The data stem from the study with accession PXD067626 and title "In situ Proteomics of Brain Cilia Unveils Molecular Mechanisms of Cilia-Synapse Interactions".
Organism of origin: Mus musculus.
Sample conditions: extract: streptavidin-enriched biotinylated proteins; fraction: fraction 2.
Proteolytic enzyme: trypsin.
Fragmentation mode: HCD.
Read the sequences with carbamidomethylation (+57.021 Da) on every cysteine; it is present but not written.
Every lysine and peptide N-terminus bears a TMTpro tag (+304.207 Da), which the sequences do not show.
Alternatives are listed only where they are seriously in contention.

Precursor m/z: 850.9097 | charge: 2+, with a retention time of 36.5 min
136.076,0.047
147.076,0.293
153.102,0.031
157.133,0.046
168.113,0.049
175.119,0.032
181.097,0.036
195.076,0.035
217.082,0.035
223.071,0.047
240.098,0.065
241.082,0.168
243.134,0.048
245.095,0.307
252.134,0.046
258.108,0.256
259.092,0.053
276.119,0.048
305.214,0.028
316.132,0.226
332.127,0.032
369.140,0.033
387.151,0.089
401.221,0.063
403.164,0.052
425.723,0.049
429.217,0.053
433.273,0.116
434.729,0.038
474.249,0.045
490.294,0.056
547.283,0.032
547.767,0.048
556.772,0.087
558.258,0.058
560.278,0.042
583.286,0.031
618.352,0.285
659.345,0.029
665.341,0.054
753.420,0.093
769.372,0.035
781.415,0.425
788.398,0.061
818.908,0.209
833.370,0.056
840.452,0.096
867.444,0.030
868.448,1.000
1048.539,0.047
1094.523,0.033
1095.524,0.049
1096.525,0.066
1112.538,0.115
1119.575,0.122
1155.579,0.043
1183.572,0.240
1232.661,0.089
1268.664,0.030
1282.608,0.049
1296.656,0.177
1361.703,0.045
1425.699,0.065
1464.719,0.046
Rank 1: QGQYSPM[Oxidation]AIEEQ (confidence 0.95)
Modifications: oxidation on M7 | Elemental formula: C66[13C]7H114N16[15N]2O26S | Calculated monoisotopic mass: 1699.8048 Da | Precursor error: +0.0 ppm | Bonds covered: 10 of 11 | Protein match: ATP synthase F(1) complex subunit alpha, mitochondrial (Atp5f1a, Q03265) | Protein positions: 473-484 | Specificity: one end was not made by the enzyme | Residues whose order the peaks leave open: P6-M7
Fragment matches:
136.076  imm Y
147.076  y1
243.134  int(IE)
245.095  int(PM[Oxidation])
258.108  y2-H2O
259.092  y2-NH3
276.119  y2
305.214  cleaved tag
316.132  int(PM[Oxidation]A)
332.127  int(SPM[Oxidation])
387.151  y3-H2O
403.164  int(SPM[Oxidation]A)
429.217  int(PM[Oxidation]AI)
433.273  b1
490.294  b2
558.258  int(PM[Oxidation]AIE)
618.352  b3
753.420  a4
769.372  y7-CH4SO
781.415  b4
818.908  prec-CH4SO(2+)
833.370  y7
840.452  a5
868.448  b5
1048.539  b7-CH4SO
1094.523  b7-H2O
1112.538  b7
1119.575  b8-CH4SO
1155.579  a8
1183.572  b8
1232.661  b9-CH4SO
1268.664  a9
1296.656  b9
1361.703  b10-CH4SO
1425.699  b10